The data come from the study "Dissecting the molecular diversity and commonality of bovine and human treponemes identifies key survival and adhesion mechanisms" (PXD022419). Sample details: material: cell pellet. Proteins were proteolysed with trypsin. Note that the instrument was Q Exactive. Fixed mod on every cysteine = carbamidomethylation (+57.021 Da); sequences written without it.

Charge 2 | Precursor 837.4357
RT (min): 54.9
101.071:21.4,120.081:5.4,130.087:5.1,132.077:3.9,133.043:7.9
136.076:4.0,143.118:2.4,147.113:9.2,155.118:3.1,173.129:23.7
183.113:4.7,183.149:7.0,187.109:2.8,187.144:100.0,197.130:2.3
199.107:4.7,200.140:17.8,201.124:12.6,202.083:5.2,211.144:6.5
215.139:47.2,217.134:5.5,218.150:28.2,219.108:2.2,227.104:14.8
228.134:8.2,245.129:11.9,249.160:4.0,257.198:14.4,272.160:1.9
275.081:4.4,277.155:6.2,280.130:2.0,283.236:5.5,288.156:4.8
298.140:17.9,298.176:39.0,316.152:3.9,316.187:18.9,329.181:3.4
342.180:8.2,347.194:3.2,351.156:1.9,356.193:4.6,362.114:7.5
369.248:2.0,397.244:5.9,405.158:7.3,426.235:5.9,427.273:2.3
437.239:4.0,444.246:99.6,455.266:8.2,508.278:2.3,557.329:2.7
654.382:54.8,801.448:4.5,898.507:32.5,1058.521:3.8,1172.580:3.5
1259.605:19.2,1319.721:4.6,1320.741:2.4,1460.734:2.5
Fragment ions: {"147.113": "y1 +K", "218.150": "y2 +A", "347.194": "y3 +E", "444.246": "y4 +P", "557.329": "y5 +L", "654.382": "y6 +P", "801.448": "y7 +F", "898.507": "y8 +P", "1058.521": "y9 +C", "1172.580": "y10 +N", "1259.605": "y11 +S", "215.139": "b2 +TI", "316.187": "b3 +T", "130.087": "y1-NH3", "200.140": "y2-H2O", "201.124": "y2-NH3", "329.181": "y3-H2O", "426.235": "y4-H2O", "197.130": "b2-H2O", "298.176": "b3-H2O", "397.244": "b4-H2O", "187.144": "a2", "183.149": "PL-CO internal", "187.109": "VS internal", "199.107": "PE-CO internal", "202.083": "SN internal", "211.144": "PL internal", "217.134": "PF-CO internal", "227.104": "PE internal", "245.129": "PF internal", "275.081": "NC internal", "280.130": "PEA-H2O internal", "288.156": "TVS internal", "298.140": "PEA internal", "342.180": "PFP internal", "362.114": "SNC internal", "405.158": "CPF internal", "437.239": "PLPE internal", "455.266": "PFPL internal", "508.278": "PLPEA internal", "120.081": "imm(F)", "133.043": "imm(C(cam))"}
ID: TITVSNCPFPLPEAK
How sure: 0.99
Theoretical neutral mass: 1672.8494 Da
Precursor mass error: +4.4 ppm
Matched intensity: 84%
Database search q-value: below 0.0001
Precursor neutral mass: 1672.857 Da